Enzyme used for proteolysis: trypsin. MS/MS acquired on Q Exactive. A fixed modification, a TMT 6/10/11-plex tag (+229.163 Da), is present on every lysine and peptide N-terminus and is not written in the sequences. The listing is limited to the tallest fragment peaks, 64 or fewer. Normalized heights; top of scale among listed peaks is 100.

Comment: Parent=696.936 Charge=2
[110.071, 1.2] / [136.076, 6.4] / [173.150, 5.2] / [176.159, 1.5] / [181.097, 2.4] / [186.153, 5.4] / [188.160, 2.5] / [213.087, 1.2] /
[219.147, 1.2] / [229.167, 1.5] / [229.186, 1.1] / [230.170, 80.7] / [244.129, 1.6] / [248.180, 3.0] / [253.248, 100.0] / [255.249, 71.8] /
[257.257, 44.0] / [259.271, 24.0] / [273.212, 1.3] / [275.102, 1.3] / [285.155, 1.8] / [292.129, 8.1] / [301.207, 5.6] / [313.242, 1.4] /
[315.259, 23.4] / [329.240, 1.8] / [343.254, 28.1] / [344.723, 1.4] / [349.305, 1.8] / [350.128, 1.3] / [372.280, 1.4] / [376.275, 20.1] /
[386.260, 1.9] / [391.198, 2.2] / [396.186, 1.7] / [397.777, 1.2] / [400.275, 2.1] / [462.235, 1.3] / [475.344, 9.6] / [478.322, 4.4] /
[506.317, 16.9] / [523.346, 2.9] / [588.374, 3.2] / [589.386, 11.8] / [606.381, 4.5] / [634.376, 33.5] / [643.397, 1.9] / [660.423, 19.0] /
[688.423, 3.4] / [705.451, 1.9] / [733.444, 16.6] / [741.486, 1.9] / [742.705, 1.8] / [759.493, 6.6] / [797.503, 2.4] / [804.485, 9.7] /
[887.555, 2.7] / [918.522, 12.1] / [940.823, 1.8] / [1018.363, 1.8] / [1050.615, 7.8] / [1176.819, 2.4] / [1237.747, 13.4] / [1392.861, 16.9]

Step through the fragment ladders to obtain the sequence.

The precursor at m/z 696.936, charge 2+, has a neutral mass of 1391.857 Da.

y series, reading in from the C-terminus, initial value water plus a proton (19.018):
y1 376.275: +357.257 = K(+229.16)
y2 475.344: +99.069 = V
y3 589.386: +114.042 = N
y4 660.423: +71.037 = A
y5 759.493: +99.070 = V
y6 887.555: +128.062 = Q
y7 1050.615: +163.060 = Y
Gap from the last y ion to MH+: 342.25 = L/I with the terminal +229.16

From a start of one proton (1.007), the b ions read from the N-terminal end:
b1 343.254: +342.247 = L/I with the terminal +229.16
b2 506.317: +163.063 = Y
b3 634.376: +128.059 = Q
b4 733.444: +99.068 = V
b5 804.485: +71.041 = A
b6 918.522: +114.037 = N
Gap from the last b ion to MH+ - H2O: 456.33 = maybe K(+229.16) + V; order not shown

The peptide comes out as IYQVANVK, calculated mass 1391.854 Da. The ladders do not distinguish L from I.

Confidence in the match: almost certain
Labelled peaks: {"136.076": "imm(Y)", "230.170": "tag ion", "285.155": "internal VAN", "315.259": "a1", "343.254": "b1", "376.275": "y1", "391.198": "internal YQV", "462.235": "internal YQVA", "475.344": "y2", "478.322": "a2", "506.317": "b2", "589.386": "y3", "606.381": "a3", "634.376": "b3", "643.397": "y4-NH3", "660.423": "y4", "688.423": "parent-NH3²⁺", "705.451": "a4", "733.444": "b4", "759.493": "y5", "804.485": "b5", "887.555": "y6", "918.522": "b6", "1050.615": "y7", "1392.861": "parent"}